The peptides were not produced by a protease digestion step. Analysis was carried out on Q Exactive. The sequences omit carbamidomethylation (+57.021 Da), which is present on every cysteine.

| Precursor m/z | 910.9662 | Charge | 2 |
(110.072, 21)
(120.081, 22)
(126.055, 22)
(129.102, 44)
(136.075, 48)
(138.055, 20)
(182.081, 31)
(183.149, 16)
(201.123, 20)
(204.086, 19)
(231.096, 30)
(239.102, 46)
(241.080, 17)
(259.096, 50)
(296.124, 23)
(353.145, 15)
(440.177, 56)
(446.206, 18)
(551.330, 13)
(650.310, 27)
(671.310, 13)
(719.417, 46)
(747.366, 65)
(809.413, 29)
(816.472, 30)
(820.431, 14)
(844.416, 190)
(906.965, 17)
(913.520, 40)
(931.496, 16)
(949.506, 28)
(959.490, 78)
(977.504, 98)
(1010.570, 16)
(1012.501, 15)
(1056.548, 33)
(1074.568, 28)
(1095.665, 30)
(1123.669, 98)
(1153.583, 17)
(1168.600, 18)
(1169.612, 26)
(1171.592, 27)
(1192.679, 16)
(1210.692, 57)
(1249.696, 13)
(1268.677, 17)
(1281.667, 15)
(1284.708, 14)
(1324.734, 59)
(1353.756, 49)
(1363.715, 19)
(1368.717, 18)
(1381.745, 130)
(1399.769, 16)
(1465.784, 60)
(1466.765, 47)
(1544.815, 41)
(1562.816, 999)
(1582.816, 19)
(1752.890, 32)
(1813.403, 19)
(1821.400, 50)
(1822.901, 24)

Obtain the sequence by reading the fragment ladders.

Given a precursor m/z of 910.9662 and a charge of 2+, the neutral mass equals 1819.918 Da.

Starting from water plus a proton (19.018), the y series reads from the C-terminus:
y1 182.081: +163.063 = Y
y2 239.102: +57.021 = G
y3 296.124: +57.022 = G
y4 353.145: +57.021 = G
y5 440.177: +87.032 = S
y7 650.310: +210.133 = a gap consistent with L/I + P
y8 747.366: +97.056 = P
y9 844.416: +97.050 = P
y11 1012.501: +168.085 = a gap consistent with A + P
y12 1168.600: +156.099 = R
y14 1368.717: +200.117 = a gap consistent with L/I + S, or T + V
y15 1465.784: +97.067 = P
Subtract the last y ion from the whole peptide (MH+): 355.14 = an unassigned stretch

b-ion ladder, read starting at the N-terminus, from a single proton (1.007):
b2 259.096: +258.089 = perhaps E + E
b? 809.413: +550.317 = an unassigned stretch
b? 977.504: +168.091 = a gap consistent with A + P
b? 1074.568: +97.064 = P
b? 1268.677: +194.109 = perhaps P + P
b? 1381.745: +113.068 = L/I
b? 1582.816: +201.071 = a gap consistent with N + S
Remaining mass between the last b ion and MH+ - H2O: 220.10 = a gap consistent with G + Y

Across the two ladders, b 259.096 to the complement of y 1465.784: 97.05 = P
Across the two ladders, b 1268.677 to the complement of y 650.310: 97.05 = P

Partial sequence: [258.089 Da]PP[200.117 Da]R[168.091 Da]PPPLSGGGY. Leu and Ile weigh the same, so both are written L.

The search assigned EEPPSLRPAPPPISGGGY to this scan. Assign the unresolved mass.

- EE: calculated 258.085, observed 258.089
- SL: calculated 200.116, observed 200.117
- PA: calculated 168.090, observed 168.091
Whole peptide: calculated 1819.910 Da, measured 1819.918.

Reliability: almost certain, 99%
Fragment annotation: [(182.081, "y1 +Y"), (239.102, "y2 +G"), (296.124, "y3 +G"), (353.145, "y4 +G"), (440.177, "y5 +S"), (650.310, "y7 +PI"), (747.366, "y8 +P"), (844.416, "y9 +P"), (1012.501, "y11 +PA"), (1168.600, "y12 +R"), (1368.717, "y14 +SL"), (1465.784, "y15 +P"), (1562.816, "y16 +P"), (259.096, "b2 +EE"), (809.413, "b7"), (977.504, "b9 +PA"), (1074.568, "b10 +P"), (1171.592, "b11 +P"), (1268.677, "b12 +P"), (1381.745, "b13 +I"), (1582.816, "b16 +SGG"), (820.431, "b17++ +G"), (1544.815, "y16-H2O"), (241.080, "b2-H2O"), (959.490, "b9-H2O"), (1056.548, "b10-H2O"), (1153.583, "b11-H2O"), (1363.715, "b13-H2O"), (231.096, "a2"), (949.506, "a9"), (1353.756, "a13"), (201.123, "internal-SL"), (551.330, "internal-PPSLR"), (136.075, "Y immonium"), (1169.612, "y12 isotope")]